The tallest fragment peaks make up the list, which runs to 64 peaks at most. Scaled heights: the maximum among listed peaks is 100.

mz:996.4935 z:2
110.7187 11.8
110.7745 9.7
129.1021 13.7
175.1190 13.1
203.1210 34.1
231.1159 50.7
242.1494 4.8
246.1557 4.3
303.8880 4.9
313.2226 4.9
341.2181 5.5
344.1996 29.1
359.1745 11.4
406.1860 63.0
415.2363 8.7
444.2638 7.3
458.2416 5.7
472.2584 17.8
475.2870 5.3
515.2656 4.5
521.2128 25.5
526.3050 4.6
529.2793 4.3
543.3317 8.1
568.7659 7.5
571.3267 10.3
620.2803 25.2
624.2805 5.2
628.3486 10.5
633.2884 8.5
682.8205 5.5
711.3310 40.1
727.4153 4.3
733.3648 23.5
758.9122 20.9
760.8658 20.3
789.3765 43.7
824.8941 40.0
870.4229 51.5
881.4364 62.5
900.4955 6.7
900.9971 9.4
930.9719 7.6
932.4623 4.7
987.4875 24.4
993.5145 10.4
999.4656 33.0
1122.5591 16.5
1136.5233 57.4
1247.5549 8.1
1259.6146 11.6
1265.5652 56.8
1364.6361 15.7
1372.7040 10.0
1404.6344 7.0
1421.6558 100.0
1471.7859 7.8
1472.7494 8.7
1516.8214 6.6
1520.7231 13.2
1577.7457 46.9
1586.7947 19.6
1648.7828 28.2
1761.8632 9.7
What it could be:
- MVLAGVGVEHEHLVDC[Carbamidomethyl]AR (99%)
Cleavages seen: 17 of 17
Protein match: Mitochondrial-processing peptidase subunit alpha (PMPCA, Q10713)
Organism: Homo sapiens
Neutral mass: 1990.972 Da
Labelled peaks: y1 (175.12), y2 (246.16), y3 (406.19), y4 (521.21), y5 (620.28), y6 (733.36), y7 (870.42), y8 (999.47), y9 (1136.52), y9++ (568.77), y10 (1265.57), y10++ (633.29), y11 (1364.64), y11++ (682.82), y12 (1421.66), y12++ (711.33), y13 (1520.72), y13++ (760.87), y14 (1577.75), y14++ (789.38), y15 (1648.78), y15++ (824.89), y16 (1761.86), y16++ (881.44), y17++ (930.97), b2 (231.12), b3 (344.20), b4 (415.24), b5 (472.26), b6 (571.33), b7 (628.35), b8 (727.42), b10 (993.51), b11 (1122.56), b12 (1259.61), b13 (1372.70), b15 (1586.79), y10-H2O (1247.55), y10-H2O++ (624.28), y12-NH3 (1404.63), a2 (203.12), a5 (444.26), a6 (543.33), prec-H2O++ (987.49), internal LAG (242.15), internal VLAG (341.22)

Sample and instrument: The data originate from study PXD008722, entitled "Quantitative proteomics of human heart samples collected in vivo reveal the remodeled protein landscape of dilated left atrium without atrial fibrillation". The sample was prepared from Homo sapiens. Sample conditions: material: right atrium biopsy; clinical group: mitral valve regurgitation; fraction: 2. The digesting enzyme was trypsin. Instrument: Q Exactive (fragmentation by HCD).